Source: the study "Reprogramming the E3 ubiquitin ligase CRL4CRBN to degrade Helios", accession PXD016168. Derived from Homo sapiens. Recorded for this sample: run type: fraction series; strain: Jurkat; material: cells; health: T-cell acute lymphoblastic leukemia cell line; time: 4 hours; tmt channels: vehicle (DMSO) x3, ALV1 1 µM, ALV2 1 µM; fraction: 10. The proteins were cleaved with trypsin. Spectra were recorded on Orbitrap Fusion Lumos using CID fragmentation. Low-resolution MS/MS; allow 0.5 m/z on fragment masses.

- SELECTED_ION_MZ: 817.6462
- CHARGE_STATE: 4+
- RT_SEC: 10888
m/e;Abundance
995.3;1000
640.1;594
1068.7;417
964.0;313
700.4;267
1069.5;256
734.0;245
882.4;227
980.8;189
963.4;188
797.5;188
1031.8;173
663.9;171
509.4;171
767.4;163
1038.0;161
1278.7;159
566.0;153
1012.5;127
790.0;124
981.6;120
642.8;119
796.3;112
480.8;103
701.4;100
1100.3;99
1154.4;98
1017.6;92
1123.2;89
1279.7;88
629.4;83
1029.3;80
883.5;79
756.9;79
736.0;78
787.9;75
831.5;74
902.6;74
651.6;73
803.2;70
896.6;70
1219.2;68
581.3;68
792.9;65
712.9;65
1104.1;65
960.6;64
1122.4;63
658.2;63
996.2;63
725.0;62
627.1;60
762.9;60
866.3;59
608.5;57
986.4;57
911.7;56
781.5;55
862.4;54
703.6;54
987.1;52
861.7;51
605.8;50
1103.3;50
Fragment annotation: 581.3 (y4), 767.4 (y5 +W), 882.4 (y6 +D), 981.6 (y7 +V), 1068.7 (y8 +S), 1278.7 (y10 +PI), 640.1 (y10++), 862.4 (y14++), 1012.5 (y17++ +GQD), 1219.2 (y21++), 629.4 (b4), 700.4 (b5 +A), 831.5 (b6 +M), 960.6 (b7 +E), 480.8 (b7++), 1017.6 (b8 +G), 509.4 (b8++), 566.0 (b9++ +L), 995.3 (b17++), 963.4 (y7-H2O), 701.4 (b5 iso1), 883.5 (y6 iso1), 1279.7 (y10 iso1)
Possible sequences:
#1 (+229.16)-EAQAAMEGLNGQDLM(+15.99)GQPISVDWC(+57.02)FVR - 0.90
PTMs: a TMT 6/10/11-plex tag on the N-terminus, oxidation on M15 and carbamidomethylation on C24
Chemical formula: C137[13C]4H220N37[15N]O45S3
Error: +6.0 ppm
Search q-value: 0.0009
Protein match: RNA-binding protein 8A (RBM8A, Q9Y5S9)
Residues: 126-152
Protein's organism: Homo sapiens
Precursor neutral mass: 3266.556 Da